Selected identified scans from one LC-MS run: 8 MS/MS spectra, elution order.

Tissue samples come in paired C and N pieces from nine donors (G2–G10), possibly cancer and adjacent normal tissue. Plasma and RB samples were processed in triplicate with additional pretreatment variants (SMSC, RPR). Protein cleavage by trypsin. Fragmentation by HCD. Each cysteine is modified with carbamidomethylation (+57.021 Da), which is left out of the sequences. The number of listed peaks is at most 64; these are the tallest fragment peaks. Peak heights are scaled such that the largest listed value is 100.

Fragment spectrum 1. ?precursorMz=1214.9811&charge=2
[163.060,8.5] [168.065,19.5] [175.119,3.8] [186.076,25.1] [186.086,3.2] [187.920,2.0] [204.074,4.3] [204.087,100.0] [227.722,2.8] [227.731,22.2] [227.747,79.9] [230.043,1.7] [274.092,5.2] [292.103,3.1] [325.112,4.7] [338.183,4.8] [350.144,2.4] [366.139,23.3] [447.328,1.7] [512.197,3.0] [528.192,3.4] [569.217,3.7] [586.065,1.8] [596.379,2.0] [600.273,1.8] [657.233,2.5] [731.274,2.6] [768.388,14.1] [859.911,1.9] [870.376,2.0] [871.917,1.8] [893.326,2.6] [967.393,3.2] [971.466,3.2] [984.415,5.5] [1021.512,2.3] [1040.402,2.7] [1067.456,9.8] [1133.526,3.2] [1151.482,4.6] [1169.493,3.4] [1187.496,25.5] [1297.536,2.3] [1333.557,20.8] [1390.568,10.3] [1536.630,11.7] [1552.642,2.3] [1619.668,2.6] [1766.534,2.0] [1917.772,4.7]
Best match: NASNMEYR, glycosylated (about 1445 Da of glycan, composition uncertain)
Confidence: 90%
Other contenders: none in contention
Peaks accounted for:
* 168.065 = oxonium HexNAc-2H2O
* 175.119 = y_1
* 186.076 = oxonium HexNAc-H2O
* 186.086 = b_2
* 204.087 = oxonium HexNAc
* 338.183 = y_2
* 366.139 = oxonium HexHexNAc
* 512.197 = oxonium HexHexNAcFuc
* 528.192 = oxonium Hex2HexNAc
* 870.376 = y_7
* 984.415 = Y0
* 1187.496 = Y1
* 1333.557 = Y1+Fuc
* 1390.568 = Y2
* 1536.630 = Y2+Fuc
* 1552.642 = Y3

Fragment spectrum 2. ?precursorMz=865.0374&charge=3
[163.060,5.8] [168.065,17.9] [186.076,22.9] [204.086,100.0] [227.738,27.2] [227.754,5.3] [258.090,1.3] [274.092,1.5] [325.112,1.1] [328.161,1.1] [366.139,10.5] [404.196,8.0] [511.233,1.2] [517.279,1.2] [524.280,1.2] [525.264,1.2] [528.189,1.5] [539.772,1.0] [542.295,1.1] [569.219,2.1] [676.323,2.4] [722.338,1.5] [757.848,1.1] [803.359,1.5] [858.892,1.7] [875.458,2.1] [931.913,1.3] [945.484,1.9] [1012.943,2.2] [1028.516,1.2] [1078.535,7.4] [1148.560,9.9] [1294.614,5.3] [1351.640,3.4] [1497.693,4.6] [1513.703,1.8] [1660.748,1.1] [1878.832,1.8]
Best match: GGN(+1647.61)VTLPCK
Confidence: 90%
Other contenders: none in contention
Peaks accounted for:
* 168.065 = oxonium HexNAc-2H2O
* 186.076 = oxonium HexNAc-H2O
* 204.086 = oxonium HexNAc
* 258.090 = int(PC)
* 328.161 = b_4
* 366.139 = oxonium HexHexNAc
* 404.196 = y_3
* 517.279 = y_4
* 524.280 = b_6-H2O
* 525.264 = b_6-NH3
* 528.189 = oxonium Hex2HexNAc
* 542.295 = b_6
* 676.323 = Y2++
* 945.484 = Y0
* 1148.560 = Y1
* 1294.614 = Y1+Fuc
* 1351.640 = Y2
* 1497.693 = Y2+Fuc
* 1513.703 = Y3

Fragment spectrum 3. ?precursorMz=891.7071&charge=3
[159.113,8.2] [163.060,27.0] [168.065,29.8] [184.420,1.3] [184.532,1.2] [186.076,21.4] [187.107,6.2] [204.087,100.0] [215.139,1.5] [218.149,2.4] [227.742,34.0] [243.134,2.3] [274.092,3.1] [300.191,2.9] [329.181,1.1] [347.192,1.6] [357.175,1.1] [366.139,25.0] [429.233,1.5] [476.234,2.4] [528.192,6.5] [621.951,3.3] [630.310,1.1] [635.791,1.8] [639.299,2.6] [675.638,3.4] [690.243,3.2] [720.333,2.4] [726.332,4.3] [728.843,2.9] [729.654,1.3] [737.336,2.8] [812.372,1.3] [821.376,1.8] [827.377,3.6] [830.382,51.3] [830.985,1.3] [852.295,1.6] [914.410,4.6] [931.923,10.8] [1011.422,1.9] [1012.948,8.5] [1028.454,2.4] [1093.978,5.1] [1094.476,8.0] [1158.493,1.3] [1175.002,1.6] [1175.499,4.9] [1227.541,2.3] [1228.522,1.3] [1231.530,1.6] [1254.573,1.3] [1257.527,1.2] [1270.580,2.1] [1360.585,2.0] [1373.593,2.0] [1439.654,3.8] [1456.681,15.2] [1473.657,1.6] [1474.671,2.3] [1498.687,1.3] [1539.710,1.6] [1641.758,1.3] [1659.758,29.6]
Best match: SVLEN(+1216.42)STSYEEAK
Confidence: 90%
Other contenders: none in contention
Peaks accounted for:
* 159.113 = a_2
* 168.065 = oxonium HexNAc-2H2O
* 186.076 = oxonium HexNAc-H2O
* 187.107 = b_2
* 204.087 = oxonium HexNAc
* 215.139 = int(LE-CO)
* 218.149 = y_2
* 243.134 = int(LE)
* 300.191 = b_3
* 329.181 = y_3-H2O
* 347.192 = y_3
* 357.175 = int(LEN)
* 366.139 = oxonium HexHexNAc
* 429.233 = b_4
* 476.234 = y_4
* 528.192 = oxonium Hex2HexNAc
* 630.310 = b_6
* 635.791 = y_11++
* 639.299 = y_5
* 675.638 = Y3+++
* 726.332 = y_6
* 728.843 = Y0++
* 729.654 = Y4+++
* 827.377 = y_7
* 830.382 = Y1++
* 914.410 = y_8
* 931.923 = Y2++
* 1011.422 = y_9-NH3
* 1012.948 = Y3++
* 1028.454 = y_9
* 1093.978 = Y4++
* 1094.476 = Y4++ isotope
* 1175.002 = Y5++
* 1270.580 = y_11
* 1456.681 = Y0
* 1659.758 = Y1

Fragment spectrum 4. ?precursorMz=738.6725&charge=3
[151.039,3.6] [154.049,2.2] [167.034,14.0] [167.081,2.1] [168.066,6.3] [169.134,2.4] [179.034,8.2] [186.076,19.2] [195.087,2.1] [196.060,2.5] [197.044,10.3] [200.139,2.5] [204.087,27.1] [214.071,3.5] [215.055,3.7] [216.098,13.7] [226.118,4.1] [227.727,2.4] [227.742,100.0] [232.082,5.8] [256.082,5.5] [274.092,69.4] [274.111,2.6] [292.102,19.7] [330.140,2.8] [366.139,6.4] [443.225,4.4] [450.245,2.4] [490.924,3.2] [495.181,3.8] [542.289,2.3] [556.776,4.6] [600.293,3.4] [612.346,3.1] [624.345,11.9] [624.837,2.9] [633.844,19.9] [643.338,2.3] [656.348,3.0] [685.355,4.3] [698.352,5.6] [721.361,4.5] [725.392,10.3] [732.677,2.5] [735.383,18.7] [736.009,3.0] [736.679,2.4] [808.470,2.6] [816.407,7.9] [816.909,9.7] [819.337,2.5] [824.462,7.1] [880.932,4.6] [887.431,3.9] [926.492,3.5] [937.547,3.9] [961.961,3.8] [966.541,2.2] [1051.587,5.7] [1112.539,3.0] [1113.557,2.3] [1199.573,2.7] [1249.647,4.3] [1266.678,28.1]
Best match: NTNLVTPSVGHK, carrying O-linked sugar of composition HexNAc1Hex1NeuAc2 (+947.323 Da) at an undetermined site
Confidence: 90%
Other contenders: none in contention
Peaks accounted for:
* 168.066 = oxonium HexNAc-2H2O
* 186.076 = oxonium HexNAc-H2O
* 195.087 = int(GH)
* 204.087 = oxonium HexNAc
* 216.098 = b_2
* 274.092 = oxonium NeuAc-H2O
* 292.102 = oxonium NeuAc
* 330.140 = b_3
* 366.139 = oxonium HexHexNAc
* 443.225 = b_4
* 542.289 = b_5
* 624.345 = y_6
* 633.844 = Y0++
* 643.338 = b_6
* 725.392 = y_7
* 735.383 = Y1++
* 824.462 = y_8
* 926.492 = b_9
* 937.547 = y_9
* 1051.587 = y_10
* 1266.678 = Y0

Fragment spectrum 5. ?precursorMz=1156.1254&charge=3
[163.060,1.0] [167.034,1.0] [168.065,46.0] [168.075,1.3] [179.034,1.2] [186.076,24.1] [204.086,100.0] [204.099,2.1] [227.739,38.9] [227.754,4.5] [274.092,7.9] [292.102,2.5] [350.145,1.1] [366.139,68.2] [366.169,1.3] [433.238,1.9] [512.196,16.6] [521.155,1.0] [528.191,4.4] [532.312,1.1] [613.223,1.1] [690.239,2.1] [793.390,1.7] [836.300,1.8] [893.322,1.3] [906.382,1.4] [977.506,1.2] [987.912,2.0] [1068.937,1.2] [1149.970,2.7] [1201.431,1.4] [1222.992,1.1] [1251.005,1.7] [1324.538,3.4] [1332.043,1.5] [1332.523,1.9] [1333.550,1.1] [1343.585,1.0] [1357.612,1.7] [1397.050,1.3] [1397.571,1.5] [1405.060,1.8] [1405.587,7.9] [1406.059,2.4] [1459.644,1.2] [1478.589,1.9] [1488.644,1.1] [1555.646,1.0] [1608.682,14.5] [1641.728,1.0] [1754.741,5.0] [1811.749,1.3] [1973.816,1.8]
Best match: DYGN(+2059.73)YTCVATNK as its M+1 isotope
Confidence: 90%
Other contenders: none in contention
Peaks accounted for:
* 168.065 = oxonium HexNAc-2H2O
* 186.076 = oxonium HexNAc-H2O
* 204.086 = oxonium HexNAc
* 274.092 = oxonium NeuAc-H2O
* 292.102 = oxonium NeuAc
* 366.139 = oxonium HexHexNAc
* 433.238 = y_4
* 512.196 = oxonium HexHexNAcFuc
* 528.191 = oxonium Hex2HexNAc
* 532.312 = y_5
* 613.223 = b_5
* 793.390 = y_7
* 906.382 = Y2++
* 1405.587 = Y0
* 1608.682 = Y1
* 1754.741 = Y1+Fuc
* 1811.749 = Y2
* 1973.816 = Y3

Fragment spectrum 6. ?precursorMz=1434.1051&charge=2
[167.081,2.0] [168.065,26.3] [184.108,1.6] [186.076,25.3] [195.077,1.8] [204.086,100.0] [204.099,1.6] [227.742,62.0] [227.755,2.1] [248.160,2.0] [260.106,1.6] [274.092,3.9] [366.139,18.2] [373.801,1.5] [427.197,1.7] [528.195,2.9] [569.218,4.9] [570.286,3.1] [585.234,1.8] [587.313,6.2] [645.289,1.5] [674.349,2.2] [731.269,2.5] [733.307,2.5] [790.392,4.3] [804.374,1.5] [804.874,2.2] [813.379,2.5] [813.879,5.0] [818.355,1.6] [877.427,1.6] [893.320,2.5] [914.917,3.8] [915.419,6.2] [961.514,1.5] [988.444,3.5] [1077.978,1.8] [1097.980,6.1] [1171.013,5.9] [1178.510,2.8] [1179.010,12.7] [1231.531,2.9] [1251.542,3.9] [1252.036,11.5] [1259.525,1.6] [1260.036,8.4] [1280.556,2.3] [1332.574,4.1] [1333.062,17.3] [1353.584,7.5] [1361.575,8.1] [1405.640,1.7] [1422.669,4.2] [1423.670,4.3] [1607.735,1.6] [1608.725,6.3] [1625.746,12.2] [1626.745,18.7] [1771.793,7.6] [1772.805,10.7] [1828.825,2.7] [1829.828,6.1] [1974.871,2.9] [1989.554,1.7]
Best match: QMVENFSPNQTK and an N-glycan of composition HexNAc4Hex3Fuc1 (+1444.534 Da), position not fixed by the fragments
Confidence: 90%
Other contenders: none in contention
Peaks accounted for:
* 168.065 = oxonium HexNAc-2H2O
* 186.076 = oxonium HexNAc-H2O
* 204.086 = oxonium HexNAc
* 248.160 = y_2
* 260.106 = b_2
* 366.139 = oxonium HexHexNAc
* 528.195 = oxonium Hex2HexNAc
* 570.286 = y_5-NH3
* 585.234 = b_5-NH3
* 587.313 = y_5
* 674.349 = y_6
* 804.374 = y_7-NH3
* 813.379 = Y1++
* 818.355 = b_7-H2O
* 914.917 = Y2++
* 915.419 = b_8-H2O
* 1259.525 = b_11-NH3
* 1422.669 = Y0
* 1423.670 = Y0 isotope
* 1625.746 = Y1
* 1626.745 = Y1 isotope
* 1771.793 = Y1+Fuc
* 1772.805 = Y1+Fuc isotope
* 1828.825 = Y2
* 1974.871 = Y2+Fuc

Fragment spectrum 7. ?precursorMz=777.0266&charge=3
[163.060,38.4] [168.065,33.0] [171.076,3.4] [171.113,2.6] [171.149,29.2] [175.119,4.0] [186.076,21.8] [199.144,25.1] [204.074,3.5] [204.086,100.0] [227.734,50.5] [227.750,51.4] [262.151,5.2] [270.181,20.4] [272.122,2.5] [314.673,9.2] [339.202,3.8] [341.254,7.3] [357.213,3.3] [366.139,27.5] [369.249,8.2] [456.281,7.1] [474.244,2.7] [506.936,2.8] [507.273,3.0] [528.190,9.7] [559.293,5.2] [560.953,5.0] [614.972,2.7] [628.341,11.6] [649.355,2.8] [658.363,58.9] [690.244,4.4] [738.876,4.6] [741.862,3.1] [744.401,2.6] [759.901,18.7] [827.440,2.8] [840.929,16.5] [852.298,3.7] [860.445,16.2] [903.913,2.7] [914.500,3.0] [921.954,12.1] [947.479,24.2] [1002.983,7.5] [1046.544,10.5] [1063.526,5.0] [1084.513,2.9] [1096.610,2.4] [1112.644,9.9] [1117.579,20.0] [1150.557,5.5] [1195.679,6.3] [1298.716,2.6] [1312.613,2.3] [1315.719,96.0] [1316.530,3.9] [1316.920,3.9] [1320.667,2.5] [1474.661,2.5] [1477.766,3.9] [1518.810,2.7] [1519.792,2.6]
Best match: VVAVSPAN(+1216.42)ISR
Confidence: 90%
Other contenders: none in contention
Peaks accounted for:
* 168.065 = oxonium HexNAc-2H2O
* 171.113 = int(VA)
* 171.149 = a_2
* 175.119 = y_1
* 186.076 = oxonium HexNAc-H2O
* 199.144 = b_2
* 204.086 = oxonium HexNAc
* 262.151 = y_2
* 270.181 = b_3
* 341.254 = a_4
* 357.213 = int(VAVS)
* 366.139 = oxonium HexHexNAc
* 369.249 = b_4
* 456.281 = b_5
* 506.936 = Y2+++
* 507.273 = Y2+++ isotope
* 528.190 = oxonium Hex2HexNAc
* 560.953 = Y3+++
* 614.972 = Y4+++
* 658.363 = Y1++
* 744.401 = y_7
* 759.901 = Y2++
* 840.929 = Y3++
* 914.500 = y_9
* 921.954 = Y4++
* 1002.983 = Y5++
* 1112.644 = Y0
* 1315.719 = Y1
* 1518.810 = Y2

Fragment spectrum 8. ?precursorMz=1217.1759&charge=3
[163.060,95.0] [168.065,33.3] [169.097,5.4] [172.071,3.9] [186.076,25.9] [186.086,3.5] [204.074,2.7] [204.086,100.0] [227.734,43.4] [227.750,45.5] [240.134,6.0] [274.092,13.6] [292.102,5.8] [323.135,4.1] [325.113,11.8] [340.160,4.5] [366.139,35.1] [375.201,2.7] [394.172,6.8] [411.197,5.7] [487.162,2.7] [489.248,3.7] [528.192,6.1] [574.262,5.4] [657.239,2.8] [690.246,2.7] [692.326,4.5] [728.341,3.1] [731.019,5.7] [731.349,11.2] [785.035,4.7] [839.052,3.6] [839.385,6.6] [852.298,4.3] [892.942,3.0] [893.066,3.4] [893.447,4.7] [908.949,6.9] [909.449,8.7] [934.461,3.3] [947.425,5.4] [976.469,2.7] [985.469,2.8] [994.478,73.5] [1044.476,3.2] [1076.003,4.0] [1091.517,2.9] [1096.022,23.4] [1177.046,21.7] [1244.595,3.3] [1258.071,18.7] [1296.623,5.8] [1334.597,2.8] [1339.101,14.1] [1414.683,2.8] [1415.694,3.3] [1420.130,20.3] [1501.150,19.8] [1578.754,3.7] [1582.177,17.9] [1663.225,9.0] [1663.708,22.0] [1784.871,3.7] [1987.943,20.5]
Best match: GNPAAYGITVTNHPMNK with an N-glycan of about 1865 Da, composition not settled
Confidence: 90%
Other contenders: none in contention
Peaks accounted for:
* 168.065 = oxonium HexNAc-2H2O
* 169.097 = int(PA)
* 172.071 = b_2
* 186.076 = oxonium HexNAc-H2O
* 204.086 = oxonium HexNAc
* 240.134 = int(PAA)
* 323.135 = b_4-NH3
* 340.160 = b_4
* 366.139 = oxonium HexHexNAc
* 394.172 = b_5-NH3
* 411.197 = b_5
* 489.248 = y_4
* 528.192 = oxonium Hex2HexNAc
* 574.262 = b_6
* 731.019 = Y2+++
* 731.349 = Y2+++ isotope
* 785.035 = Y3+++
* 839.052 = Y4+++
* 839.385 = Y4+++ isotope
* 892.942 = Y0++
* 893.066 = Y5+++
* 893.447 = Y0++ isotope
* 994.478 = Y1++
* 1096.022 = Y2++
* 1177.046 = Y3++
* 1258.071 = Y4++
* 1296.623 = b_13
* 1339.101 = Y5++
* 1784.871 = Y0
* 1987.943 = Y1